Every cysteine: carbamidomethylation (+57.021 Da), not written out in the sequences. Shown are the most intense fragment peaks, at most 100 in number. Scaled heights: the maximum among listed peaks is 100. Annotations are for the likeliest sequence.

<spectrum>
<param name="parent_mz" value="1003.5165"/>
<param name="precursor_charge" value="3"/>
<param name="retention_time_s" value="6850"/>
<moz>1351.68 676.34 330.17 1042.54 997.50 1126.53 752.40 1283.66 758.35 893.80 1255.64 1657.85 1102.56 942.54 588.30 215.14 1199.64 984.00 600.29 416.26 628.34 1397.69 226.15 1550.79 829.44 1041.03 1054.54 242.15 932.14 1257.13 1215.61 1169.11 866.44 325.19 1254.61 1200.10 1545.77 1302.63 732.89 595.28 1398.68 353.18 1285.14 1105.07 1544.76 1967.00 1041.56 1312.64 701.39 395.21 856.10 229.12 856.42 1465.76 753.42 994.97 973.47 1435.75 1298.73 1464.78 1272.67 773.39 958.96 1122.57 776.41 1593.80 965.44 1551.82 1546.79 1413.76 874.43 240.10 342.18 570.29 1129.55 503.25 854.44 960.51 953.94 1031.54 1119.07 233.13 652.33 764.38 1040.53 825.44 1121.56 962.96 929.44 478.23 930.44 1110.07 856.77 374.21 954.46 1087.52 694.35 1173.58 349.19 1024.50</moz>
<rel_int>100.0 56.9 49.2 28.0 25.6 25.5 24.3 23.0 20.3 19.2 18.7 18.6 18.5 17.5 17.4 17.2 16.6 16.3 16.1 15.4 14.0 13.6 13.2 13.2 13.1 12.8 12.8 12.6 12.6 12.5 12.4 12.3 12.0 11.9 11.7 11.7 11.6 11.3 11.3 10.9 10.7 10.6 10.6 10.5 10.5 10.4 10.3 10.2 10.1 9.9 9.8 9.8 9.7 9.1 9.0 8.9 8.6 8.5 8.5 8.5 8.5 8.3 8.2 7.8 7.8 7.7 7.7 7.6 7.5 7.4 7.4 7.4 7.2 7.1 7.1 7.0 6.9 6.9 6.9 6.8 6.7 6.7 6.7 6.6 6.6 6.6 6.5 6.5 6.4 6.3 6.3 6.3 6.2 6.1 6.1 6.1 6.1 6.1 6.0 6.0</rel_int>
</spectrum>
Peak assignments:
y11	1351.68
y11^2	676.34
b3	330.17
b10	1042.54
y8	997.50
y9	1126.53
y6	752.40
y22^2	1283.66
y23^3	893.80
b15	1657.85
b2	215.14
y16^2	984.00
y24^2	1397.69
internal-PK	226.15
b15^2	829.44
y17^2+i	1041.03
y24^3	932.14
y19^2	1169.11
y7	866.44
y10	1254.61
b14+i	1545.77
b12	1302.63
y12^2	732.89
b13-NH3	1398.68
y18^2	1105.07
b14	1544.76
y16	1967.00
y3	395.21
internal-LD	229.12
y12	1464.78
b11-NH3	1122.57
y13	1593.80
b11^2	570.29
internal-ELPY	503.25
y17-H2O^2	1031.54
b14-NH3^2	764.38
y17^2	1040.53
b11-H2O	1121.56
b9	929.44
internal-LPY	374.21
Top candidate: TLDIGGDKELPYLELPKEMNPFLGYR
Estimated confidence: 0.99
Modified residues: none
Chemical formula: C138H214N32O41S
Monoisotopic mass: 3007.5365 Da
Bond coverage: 18 of 25
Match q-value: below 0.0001
Source protein: Phosphoenolpyruvate-protein phosphotransferase (BATR1942_04720, A0ABM5LVL8)
Residues the ladder does not order: T1-L2, G5-D7, P21-L23, G24-R26

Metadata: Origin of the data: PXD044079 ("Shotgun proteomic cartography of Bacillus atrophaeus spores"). The sample under study is from Bacillus atrophaeus ATCC 9372. Conditions of this sample: strain: ATCC 9372; material: spores; extract: SDS-PAGE single band, trypsin digest. Proteins were digested with trypsin. Instrument for these spectra: Q Exactive HF.